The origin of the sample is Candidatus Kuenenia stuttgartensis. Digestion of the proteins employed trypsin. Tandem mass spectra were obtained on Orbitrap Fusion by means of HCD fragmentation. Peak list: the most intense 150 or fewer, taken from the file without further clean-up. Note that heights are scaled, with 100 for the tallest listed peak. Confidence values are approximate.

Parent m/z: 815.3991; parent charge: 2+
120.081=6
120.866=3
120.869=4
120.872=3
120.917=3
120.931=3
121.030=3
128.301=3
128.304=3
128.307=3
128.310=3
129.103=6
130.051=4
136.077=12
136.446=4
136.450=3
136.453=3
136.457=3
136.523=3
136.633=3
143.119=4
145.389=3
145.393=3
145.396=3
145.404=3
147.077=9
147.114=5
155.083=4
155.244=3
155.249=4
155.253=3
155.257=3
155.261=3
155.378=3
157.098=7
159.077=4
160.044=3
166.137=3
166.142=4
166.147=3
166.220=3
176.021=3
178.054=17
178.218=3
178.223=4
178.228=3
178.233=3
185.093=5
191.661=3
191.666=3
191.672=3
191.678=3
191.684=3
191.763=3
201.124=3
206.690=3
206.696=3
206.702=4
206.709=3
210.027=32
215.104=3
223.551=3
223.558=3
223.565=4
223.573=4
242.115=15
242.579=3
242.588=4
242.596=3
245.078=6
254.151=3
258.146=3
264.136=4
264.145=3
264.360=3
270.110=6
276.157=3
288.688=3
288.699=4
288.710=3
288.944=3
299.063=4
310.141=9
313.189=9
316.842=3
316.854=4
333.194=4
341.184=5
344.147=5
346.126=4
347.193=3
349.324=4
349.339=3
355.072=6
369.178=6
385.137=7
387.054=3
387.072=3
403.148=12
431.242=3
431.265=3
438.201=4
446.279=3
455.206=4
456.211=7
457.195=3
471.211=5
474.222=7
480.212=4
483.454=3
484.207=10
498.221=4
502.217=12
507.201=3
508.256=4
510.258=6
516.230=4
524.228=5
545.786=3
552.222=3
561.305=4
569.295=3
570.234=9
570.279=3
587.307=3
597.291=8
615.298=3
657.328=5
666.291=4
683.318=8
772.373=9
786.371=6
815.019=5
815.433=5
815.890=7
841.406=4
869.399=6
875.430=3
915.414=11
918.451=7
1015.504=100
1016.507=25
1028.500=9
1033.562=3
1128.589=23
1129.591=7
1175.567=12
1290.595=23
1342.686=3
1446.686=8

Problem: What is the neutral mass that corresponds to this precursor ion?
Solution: Multiplying (m/z − 1.00728) by 2 gives a neutral mass of 1628.784 Da.

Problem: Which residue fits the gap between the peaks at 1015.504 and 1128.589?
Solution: A residue mass of 113.084, that of leucine or isoleucine (L/I), matches the observed gap of 113.085.

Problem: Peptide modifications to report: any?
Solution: No, nothing to report.

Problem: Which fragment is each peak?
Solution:
m/z 147.114: y1+
m/z 333.194: y2+
m/z 446.279: y3+
m/z 561.305: y4+
m/z 918.451: y7+
m/z 1015.504: y8+
m/z 508.256: y8++
m/z 1128.589: y9+
m/z 1342.686: y11+
m/z 159.077: b2+
m/z 403.148: b4+
m/z 502.217: b5+
m/z 615.298: b6+
m/z 129.103: y1-H2O+
m/z 270.110: b3-H2O+
m/z 385.137: b4-H2O+
m/z 484.207: b5-H2O+
m/z 597.291: b6-H2O+
m/z 474.222: a5+
m/z 587.307: a6+
m/z 344.147: internal-EDV
m/z 346.126: internal-TED
m/z 455.206: internal-PGNW
m/z 570.234: internal-PGNWD
m/z 683.318: internal-PGNWDL
m/z 1016.507: y8+ isotope
m/z 1129.591: y9+ isotope

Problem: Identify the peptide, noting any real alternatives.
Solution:
1. GTEDVLPGNWDLWK, 99%

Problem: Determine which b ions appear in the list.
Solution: b2, b4, b5 and b6.

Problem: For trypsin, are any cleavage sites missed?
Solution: It has none.

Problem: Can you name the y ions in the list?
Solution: y1, y2, y3, y4, y7, y8, y9 and y11.